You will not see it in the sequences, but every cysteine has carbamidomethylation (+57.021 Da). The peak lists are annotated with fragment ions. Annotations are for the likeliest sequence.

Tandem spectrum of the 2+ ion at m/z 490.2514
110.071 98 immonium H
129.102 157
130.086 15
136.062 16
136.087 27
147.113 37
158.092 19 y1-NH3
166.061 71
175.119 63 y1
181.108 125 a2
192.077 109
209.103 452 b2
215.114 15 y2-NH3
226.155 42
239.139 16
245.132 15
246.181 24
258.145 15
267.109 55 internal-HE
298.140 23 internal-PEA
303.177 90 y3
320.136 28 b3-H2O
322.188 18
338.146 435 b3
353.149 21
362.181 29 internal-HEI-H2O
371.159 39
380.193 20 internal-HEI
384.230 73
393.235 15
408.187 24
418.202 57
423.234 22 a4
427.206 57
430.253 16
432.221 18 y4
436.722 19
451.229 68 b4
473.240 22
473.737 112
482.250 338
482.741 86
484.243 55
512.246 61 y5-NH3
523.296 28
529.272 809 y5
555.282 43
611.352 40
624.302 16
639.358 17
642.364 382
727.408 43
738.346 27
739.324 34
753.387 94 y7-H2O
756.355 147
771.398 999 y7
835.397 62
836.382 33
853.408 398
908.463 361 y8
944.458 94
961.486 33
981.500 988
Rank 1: AHEIPEAGR, probability 99%
Modifications: none
Formula: C41H66N14O14
Calculated mass: 978.4883 Da
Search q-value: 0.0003
Measured neutral mass: 978.488 Da
Order not fixed by the main ion series: A7-G8

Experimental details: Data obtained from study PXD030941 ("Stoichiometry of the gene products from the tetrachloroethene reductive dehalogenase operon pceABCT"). Proteins were digested with trypsin. The mass spectrometer was Orbitrap Exploris 480.